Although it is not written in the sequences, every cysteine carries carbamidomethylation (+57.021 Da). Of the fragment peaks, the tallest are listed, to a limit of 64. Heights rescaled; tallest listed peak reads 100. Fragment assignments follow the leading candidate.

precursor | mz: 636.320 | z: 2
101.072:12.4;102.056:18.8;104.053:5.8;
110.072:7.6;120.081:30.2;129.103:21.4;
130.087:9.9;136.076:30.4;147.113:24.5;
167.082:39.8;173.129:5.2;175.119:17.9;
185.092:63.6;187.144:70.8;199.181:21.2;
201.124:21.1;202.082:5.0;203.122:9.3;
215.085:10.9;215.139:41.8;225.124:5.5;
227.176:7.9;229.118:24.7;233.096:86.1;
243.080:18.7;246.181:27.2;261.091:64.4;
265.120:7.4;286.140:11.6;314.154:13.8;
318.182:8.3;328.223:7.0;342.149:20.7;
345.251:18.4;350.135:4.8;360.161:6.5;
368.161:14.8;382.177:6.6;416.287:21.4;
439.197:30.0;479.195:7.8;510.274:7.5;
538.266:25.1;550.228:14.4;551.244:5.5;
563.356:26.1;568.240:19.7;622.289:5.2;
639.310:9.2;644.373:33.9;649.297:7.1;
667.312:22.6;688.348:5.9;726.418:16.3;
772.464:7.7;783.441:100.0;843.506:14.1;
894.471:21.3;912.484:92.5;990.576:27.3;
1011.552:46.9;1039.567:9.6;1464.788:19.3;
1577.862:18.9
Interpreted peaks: 147.113 y1 +K, 246.181 y2 +V, 345.251 y3 +V, 416.287 y4 +A, 563.356 y5 +F, 726.418 y6 +Y, 783.441 y7 +G, 912.484 y8 +E, 1011.552 y9 +V, 261.091 b2 +EM, 360.161 b3 +V, 129.103 y1-H2O, 130.087 y1-NH3, 328.223 y3-NH3, 894.471 y8-H2O, 243.080 b2-H2O, 342.149 b3-H2O, 102.056 a1, 233.096 a2, 201.124 VE-CO internal, 229.118 VE internal, 286.140 VEG internal, 318.182 FAV internal, 350.135 EGY internal, 368.161 GYF internal, 382.177 YFA internal, 439.197 GYFA internal, 104.053 immonium M, 120.081 immonium F, 136.076 immonium Y
ID: EMVEGYFAVVK, very strong
PTMs: none; Backbone bonds with an ion: 9 of 10; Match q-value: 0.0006; Neutral mass: 1270.625 Da; Residues whose order the peaks leave open: E1-M2

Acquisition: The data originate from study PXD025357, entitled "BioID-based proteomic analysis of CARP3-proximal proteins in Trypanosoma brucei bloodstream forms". The sample was prepared from Trypanosoma brucei. The digesting enzyme was trypsin. The mass spectrometer was Q Exactive. Fragment m/z values are singly charged equivalents where a charge could be assigned, and as recorded otherwise.